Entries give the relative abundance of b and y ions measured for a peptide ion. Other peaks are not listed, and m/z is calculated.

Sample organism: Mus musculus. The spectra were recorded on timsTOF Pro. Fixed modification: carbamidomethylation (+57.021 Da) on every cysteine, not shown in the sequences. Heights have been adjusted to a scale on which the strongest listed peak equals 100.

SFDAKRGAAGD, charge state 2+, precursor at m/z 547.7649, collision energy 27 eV
350.13	77	b3
390.16	80	y5
421.17	79	b4
546.26	73	y6
549.27	100	b5
674.36	52	y7
705.37	12	b6
745.40	52	y8
833.43	56	b8
860.42	75	y9
1007.49	30	y10

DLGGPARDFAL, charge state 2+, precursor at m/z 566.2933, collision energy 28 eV
343.16	24	b4
440.21	16	b5
465.23	14	y4
511.25	19	b6
621.34	26	y5
667.35	15	b7
692.37	20	y6
782.38	12	b8
789.43	64	y7
846.45	40	y8
903.47	100	y9
929.45	5	b9
1000.48	34	b10

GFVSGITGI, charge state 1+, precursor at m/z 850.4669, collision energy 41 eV
304.17	69	b3
403.26	72	y4
448.22	44	b5
460.28	31	y5
547.31	59	y6
561.30	100	b6
646.38	24	y7
662.35	62	b7
719.37	97	b8

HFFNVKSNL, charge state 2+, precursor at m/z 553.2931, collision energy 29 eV
333.18	17	y3
432.20	24	b3
461.27	65	y4
546.25	68	b4
560.34	22	y5
645.31	100	b5
674.38	63	y6
773.41	26	b6
821.45	76	y7
860.44	28	b7
968.52	71	y8
974.48	16	b8

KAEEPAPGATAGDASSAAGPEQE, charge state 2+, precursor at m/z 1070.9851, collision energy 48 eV
405.16	30	y3
458.22	23	b4
502.21	100	y4
555.28	31	b5
559.24	41	y5
626.31	59	b6
630.27	32	y6
701.31	31	y7
723.37	56	b7
788.34	27	y8
851.43	16	b9
875.37	28	y9
946.41	26	y10
952.47	12	b10
1023.51	14	b11
1080.53	22	b12

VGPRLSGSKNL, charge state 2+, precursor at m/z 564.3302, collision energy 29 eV
374.24	52	y3
410.25	39	b4
461.27	47	y4
518.29	28	y5
523.34	43	b5
605.33	54	y6
610.37	42	b6
667.39	60	b7
754.42	100	b8
874.51	29	y8
882.52	82	b9
971.56	22	y9
996.56	34	b10